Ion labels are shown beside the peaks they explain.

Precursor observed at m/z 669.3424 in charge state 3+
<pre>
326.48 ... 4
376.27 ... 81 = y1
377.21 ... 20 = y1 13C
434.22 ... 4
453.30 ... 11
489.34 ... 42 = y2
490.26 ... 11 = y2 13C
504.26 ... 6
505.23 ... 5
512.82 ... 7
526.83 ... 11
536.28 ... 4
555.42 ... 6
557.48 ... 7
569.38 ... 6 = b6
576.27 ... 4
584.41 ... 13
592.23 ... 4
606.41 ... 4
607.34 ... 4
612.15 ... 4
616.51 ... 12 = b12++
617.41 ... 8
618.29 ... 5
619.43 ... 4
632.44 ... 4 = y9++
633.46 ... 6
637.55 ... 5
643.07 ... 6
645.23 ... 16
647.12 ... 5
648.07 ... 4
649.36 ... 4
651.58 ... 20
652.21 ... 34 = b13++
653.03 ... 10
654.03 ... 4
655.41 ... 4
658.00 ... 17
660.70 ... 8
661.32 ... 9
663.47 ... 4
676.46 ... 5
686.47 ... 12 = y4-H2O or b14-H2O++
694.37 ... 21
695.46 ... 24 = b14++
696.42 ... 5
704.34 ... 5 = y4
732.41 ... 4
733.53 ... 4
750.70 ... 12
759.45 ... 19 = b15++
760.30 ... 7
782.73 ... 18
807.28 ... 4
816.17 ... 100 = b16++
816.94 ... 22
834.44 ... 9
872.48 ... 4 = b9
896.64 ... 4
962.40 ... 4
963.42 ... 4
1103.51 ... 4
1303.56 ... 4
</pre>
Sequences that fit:
  TAGPLESSETEEASQLK[+229.1629]	strong, 90%
PTMs: a TMT 6/10/11-plex tag on K17 | Precursor mass error: -0.0 ppm | Explained intensity: 51% | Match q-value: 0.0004 | Species: Homo sapiens | Measured neutral mass: 2005.005 Da

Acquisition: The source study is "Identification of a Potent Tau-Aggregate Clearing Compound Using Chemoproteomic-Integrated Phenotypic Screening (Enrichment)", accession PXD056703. The sample is from Homo sapiens. Conditions of this sample: strain: SH-SY5Y; material: cell lysate; extract: streptavidin enrichment of probe-labelled proteins. enzyme=trypsin. Peptides were fragmented with CID and the spectra were recorded on Orbitrap Fusion Lumos. Fragments were measured at unit resolution, so match them within 0.5 m/z.